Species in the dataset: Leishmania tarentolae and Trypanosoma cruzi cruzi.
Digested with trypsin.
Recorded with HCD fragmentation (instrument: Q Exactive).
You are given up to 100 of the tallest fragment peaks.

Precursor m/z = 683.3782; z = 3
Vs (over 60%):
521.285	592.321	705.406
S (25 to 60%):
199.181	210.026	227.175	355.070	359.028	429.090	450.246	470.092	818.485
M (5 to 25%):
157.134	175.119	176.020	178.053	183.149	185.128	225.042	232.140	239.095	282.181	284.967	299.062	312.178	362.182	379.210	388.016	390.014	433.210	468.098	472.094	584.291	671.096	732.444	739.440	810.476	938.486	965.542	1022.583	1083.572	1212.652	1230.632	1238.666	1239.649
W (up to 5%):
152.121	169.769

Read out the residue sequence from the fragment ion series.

The precursor, m/z 683.3782 with charge state 3+, has neutral mass 2047.113 Da.

y series, reading in from the C-terminus, initial value water plus a proton (19.018):
y1 175.119: +156.101 = R
y2 232.140: +57.021 = G
y3 379.210: +147.070 = F
y4 450.246: +71.036 = A
y5 521.285: +71.039 = A
y6 592.321: +71.036 = A
y7 705.406: +113.085 = L/I
y8 818.485: +113.079 = L/I
y10 1022.583: +204.098 = tentatively F + G, order unknown
y12 1238.666: +216.083 = tentatively D + T, or E + S, order unknown
Spacing between the final y ion and MH+: 809.45 = a gap, left open

b ions, from the N-terminus, starting at a proton (1.007):
b2 227.175: +226.168 = maybe L/I + L/I
b ion 739.440: +512.265 = a gap, left open
b ion 810.476: +71.036 = A
b ion 1083.572: +273.096 = tentatively C(+57.02) + L/I, or S + W, order unknown
b ion 1230.632: +147.060 = F

Across the two ladders, b 1083.572 to the complement of y 1022.583: 57.03 = G

What the steps support is (226.168 Da)(512.265 Da)A(216.083 Da)GFLLAAAFGR; they leave the rest open. L = Leu or Ile.

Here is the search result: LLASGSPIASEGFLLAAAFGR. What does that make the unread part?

Gap 226.168 -> LL (226.168)
Gap 512.265 -> ASGSPI (512.259)
Gap 216.083 -> SE (216.075)
Its calculated mass is 2047.110 Da, and the precursor gives 2047.113.

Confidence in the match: very strong
Assignments: int(LA-CO) (157.134) | y1 (175.119) | int(LA) (185.128) | a2 (199.181) | b2 (227.175) | y2 (232.140) | int(PIA) (282.181) | y3-NH3 (362.182) | y3 (379.210) | y4 (450.246) | y5 (521.285) | y6 (592.321) | y7 (705.406) | b8 (739.440) | b9 (810.476) | y8 (818.485) | y10 (1022.583) | b12 (1083.572) | b13 (1230.632) | y12 (1238.666)